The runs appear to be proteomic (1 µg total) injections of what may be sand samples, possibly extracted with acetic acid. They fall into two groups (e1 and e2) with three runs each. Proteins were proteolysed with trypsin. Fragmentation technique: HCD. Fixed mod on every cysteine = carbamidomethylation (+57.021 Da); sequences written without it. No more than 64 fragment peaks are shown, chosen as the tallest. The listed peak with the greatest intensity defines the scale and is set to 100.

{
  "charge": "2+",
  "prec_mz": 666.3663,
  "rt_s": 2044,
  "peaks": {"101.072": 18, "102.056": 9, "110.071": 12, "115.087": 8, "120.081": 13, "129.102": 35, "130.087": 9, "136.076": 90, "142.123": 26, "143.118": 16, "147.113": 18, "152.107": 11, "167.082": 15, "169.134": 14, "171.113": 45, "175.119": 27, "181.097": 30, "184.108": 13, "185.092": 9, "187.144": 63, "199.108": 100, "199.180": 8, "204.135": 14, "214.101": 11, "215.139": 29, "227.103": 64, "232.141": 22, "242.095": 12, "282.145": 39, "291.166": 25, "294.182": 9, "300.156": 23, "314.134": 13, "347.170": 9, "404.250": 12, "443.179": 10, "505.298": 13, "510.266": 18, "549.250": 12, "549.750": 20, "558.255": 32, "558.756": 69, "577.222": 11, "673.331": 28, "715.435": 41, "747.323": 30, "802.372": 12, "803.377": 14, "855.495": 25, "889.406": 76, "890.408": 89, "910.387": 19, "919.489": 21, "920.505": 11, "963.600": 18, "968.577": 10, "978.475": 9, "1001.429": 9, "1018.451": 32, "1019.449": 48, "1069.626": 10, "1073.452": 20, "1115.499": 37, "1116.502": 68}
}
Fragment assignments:
147.113,y1 +K
204.135,y2 +G
291.166,y3 +S
404.250,y4 +I
505.298,y5 +T
715.435,y7 +PL
919.489,y9 +GM(+15.99)
199.108,b2 +PT
300.156,b3 +T
129.102,y1-H2O
130.087,y1-NH3
855.495,y9-CH4SO
968.577,y10-CH4SO
1069.626,y11-CH4SO
181.097,b2-H2O
282.145,b3-H2O
171.113,a2
Top hit: PTTIGM(+15.99)PLTISGK 99%
Mods: oxidation on M6
Calculated monoisotopic mass: 1330.7166 Da
Matched intensity: 28%
Peptide ends: one end was not made by the enzyme
Order taken from the database: P1-T2, G5-M6, P7-L8